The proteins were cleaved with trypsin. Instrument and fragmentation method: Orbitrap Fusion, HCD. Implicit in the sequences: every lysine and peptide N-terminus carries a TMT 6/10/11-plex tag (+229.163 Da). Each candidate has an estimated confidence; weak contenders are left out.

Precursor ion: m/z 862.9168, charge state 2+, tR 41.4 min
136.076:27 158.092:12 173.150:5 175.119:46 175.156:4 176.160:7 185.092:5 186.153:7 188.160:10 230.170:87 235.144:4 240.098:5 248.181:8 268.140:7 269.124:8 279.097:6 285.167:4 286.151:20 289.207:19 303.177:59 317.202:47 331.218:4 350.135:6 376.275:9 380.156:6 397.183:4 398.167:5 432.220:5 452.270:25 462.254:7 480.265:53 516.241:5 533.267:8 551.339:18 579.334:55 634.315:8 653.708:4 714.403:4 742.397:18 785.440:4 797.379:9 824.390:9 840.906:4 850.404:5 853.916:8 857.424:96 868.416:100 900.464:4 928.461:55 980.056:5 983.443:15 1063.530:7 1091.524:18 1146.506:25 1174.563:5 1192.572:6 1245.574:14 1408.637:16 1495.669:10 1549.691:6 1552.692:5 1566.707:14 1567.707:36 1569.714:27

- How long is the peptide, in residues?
  A total of 12 residues.

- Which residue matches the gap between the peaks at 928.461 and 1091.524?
  Spacing 163.063 -> tyrosine (Y), residue mass 163.063.

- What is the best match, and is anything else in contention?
  SYVYDAYTTEQR
Chance of being right: 99%

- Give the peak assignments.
  - 175.119: y(1)
- 303.177: y(2)
- 432.220: y(3)
- 533.267: y(4)
- 634.315: y(5)
- 797.379: y(6)
- 868.416: y(7)
- 983.443: y(8)
- 1146.506: y(9)
- 1245.574: y(10)
- 1408.637: y(11)
- 317.202: b(1)
- 480.265: b(2)
- 579.334: b(3)
- 742.397: b(4)
- 857.424: b(5)
- 928.461: b(6)
- 1091.524: b(7)
- 1192.572: b(8)
- 158.092: y(1)-NH3
- 285.167: y(2)-H2O
- 286.151: y(2)-NH3
- 516.241: y(4)-NH3
- 850.404: y(7)-H2O
- 462.254: b(2)-H2O
- 1174.563: b(8)-H2O
- 289.207: a(1)
- 452.270: a(2)
- 551.339: a(3)
- 714.403: a(4)
- 900.464: a(6)
- 1063.530: a(7)
- 853.916: precursor-H2O(2+)
- 279.097: int. YD
- 350.135: int. YDA
- 136.076: Y immonium
- 230.170: whole tag

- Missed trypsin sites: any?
  None.